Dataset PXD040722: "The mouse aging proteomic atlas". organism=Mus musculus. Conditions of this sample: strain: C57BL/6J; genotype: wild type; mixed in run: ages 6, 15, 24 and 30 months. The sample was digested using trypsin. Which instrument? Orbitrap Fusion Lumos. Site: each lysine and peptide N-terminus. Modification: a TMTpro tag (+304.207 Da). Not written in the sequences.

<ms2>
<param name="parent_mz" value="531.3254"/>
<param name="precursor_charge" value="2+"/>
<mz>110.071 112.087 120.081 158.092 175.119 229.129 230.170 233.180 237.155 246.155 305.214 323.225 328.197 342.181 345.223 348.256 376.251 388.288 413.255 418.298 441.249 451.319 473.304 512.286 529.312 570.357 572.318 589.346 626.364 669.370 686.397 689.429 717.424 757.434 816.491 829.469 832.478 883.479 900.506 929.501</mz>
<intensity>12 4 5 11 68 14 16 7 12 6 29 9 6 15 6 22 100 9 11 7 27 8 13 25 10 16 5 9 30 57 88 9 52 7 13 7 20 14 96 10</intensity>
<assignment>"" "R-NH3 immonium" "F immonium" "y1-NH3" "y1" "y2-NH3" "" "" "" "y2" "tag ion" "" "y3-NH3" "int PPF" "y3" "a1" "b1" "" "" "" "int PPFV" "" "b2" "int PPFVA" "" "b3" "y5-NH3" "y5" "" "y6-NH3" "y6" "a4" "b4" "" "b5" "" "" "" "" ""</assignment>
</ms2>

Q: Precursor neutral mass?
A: Taking the proton mass 1.00728 off the m/z and then multiplying by 2 gives 1060.636 Da.

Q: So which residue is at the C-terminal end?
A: Arginine, i.e. R.

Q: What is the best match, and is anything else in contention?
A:
* APPFVAR (prob. 99%)

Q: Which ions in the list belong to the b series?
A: b1, b2, b3, b4 and b5.

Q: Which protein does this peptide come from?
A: Polymerase delta-interacting protein 2 (Poldip2, Q91VA6), residues 208 to 214.